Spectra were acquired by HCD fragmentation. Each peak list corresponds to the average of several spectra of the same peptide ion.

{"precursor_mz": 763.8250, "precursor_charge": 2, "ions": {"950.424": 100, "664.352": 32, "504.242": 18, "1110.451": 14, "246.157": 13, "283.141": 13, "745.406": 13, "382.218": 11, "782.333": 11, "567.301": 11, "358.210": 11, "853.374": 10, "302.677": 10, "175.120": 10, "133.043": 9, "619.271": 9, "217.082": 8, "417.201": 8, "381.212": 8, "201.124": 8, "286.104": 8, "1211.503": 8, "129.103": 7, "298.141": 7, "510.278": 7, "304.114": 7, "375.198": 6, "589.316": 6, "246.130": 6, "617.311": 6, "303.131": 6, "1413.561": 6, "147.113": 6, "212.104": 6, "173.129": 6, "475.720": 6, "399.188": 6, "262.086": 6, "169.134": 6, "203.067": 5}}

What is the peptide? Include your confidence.
ISDTC[Carbamidomethyl]PAYDEEAR (0.99)

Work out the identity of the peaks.
175.120 [y1 +R] | 246.157 [y2 +A] | 375.198 [y3 +E] | 504.242 [y4 +E] | 619.271 [y5 +D] | 782.333 [y6 +Y] | 853.374 [y7 +A] | 950.424 [y8 +P] | 475.720 [y8++] | 1110.451 [y9 +C[Carbamidomethyl]] | 1211.503 [y10 +T] | 1413.561 [y12 +SD] | 201.124 [b2 +IS] | 417.201 [b4 +DT] | 298.141 [b3-H2O] | 399.188 [b4-H2O] | 173.129 [a2] | 203.067 [int(SD)] | 217.082 [int(DT)] | 262.086 [int(TC[Carbamidomethyl])] | 286.104 [int(SDT-H2O)] | 304.114 [int(SDT)] | 133.043 [C(cam) immonium]

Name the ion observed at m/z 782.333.
That's y6 at m/z 782.333, in other words the last 6 residues (YDEEAR), charge 1+.

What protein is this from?
PEP-dependent dihydroxyacetone kinase, phosphoryl donor subunit DhaM (dhaM, P37349), residues 144 to 156.

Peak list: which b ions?
b2 and b4.

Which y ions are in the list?
y1, y2, y3, y4, y5, y6, y7, y8, y9, y10 and y12.